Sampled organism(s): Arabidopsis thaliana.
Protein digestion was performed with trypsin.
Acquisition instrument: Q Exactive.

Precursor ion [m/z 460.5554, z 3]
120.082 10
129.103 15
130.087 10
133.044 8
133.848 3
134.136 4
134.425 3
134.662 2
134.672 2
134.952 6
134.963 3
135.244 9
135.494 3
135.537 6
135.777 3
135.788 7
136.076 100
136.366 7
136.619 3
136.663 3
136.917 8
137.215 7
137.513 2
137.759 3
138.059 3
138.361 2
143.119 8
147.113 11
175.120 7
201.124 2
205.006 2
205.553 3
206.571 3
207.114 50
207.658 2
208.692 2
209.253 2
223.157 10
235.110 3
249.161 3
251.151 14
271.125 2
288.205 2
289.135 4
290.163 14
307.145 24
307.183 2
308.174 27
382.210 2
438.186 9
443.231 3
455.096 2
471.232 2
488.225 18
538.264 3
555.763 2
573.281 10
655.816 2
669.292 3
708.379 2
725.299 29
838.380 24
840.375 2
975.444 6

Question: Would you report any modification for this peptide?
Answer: Yes, it carries carbamidomethylation on C11.

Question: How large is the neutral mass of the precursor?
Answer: Taking the proton mass 1.00728 off the m/z and then multiplying by 3 gives 1378.644 Da.

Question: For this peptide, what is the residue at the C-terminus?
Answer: Lysine (K)

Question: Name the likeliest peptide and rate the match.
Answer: AYGIHLGTEMC(cam)K
Estimated probability: 0.99

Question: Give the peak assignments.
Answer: 147.113 [y1], 307.145 [y2], 438.186 [y3], 725.299 [y6], 838.380 [y7], 975.444 [y8], 488.225 [y8(2+)], 573.281 [y10(2+)], 235.110 [b2], 129.103 [y1-H2O], 130.087 [y1-NH3], 289.135 [y2-H2O], 207.114 [a2], 223.157 [IH-CO internal], 251.151 [IH internal], 308.174 [GIH internal], 133.044 [Imm-C(cam)], 136.076 [Imm-Y]

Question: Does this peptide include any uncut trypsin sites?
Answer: No, none.

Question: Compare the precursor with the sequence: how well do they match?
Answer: The theoretical m/z is 460.5531, which gives an error of +5.1 ppm.